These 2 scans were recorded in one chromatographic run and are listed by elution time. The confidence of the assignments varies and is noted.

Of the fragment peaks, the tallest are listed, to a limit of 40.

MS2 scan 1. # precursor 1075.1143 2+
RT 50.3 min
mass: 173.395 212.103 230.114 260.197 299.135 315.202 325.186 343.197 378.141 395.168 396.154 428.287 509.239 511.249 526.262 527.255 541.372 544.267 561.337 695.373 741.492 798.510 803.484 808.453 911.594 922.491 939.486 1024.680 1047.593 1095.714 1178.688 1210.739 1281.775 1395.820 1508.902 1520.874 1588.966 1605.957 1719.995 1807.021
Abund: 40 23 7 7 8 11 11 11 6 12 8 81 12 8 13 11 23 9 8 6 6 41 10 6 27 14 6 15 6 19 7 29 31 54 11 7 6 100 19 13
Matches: unidentified

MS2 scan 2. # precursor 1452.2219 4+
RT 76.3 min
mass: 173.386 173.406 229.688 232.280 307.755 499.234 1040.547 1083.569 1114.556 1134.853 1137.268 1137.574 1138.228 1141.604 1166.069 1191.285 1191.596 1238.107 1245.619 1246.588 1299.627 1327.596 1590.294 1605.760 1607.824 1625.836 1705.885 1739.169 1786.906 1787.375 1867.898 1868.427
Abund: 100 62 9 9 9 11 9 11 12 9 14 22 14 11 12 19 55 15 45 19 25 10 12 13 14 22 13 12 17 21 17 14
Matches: unidentified

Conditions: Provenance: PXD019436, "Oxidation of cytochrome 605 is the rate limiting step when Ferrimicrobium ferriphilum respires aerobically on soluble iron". The sample was obtained from Ferrimicrobium acidiphilum DSM 19497. The study asks which respiratory proteins let the acidophilic actinobacterium Ferrimicrobium acidiphilum oxidise extracellular ferrous iron, combining in situ absorbance kinetics on intact cells with genomic and proteomic analysis. For the proteome, a single cell pellet was digested and fractionated offline into 12 fractions, each analysed by LC-MS/MS. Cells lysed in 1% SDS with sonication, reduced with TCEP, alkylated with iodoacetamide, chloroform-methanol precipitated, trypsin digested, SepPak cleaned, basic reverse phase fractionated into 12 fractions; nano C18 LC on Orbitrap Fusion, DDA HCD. The sample: run type: fraction series; strain: DSM 19497; material: cells; fraction: basic reverse phase fraction 06. enzyme=trypsin. Run on Orbitrap Fusion, fragmented with HCD.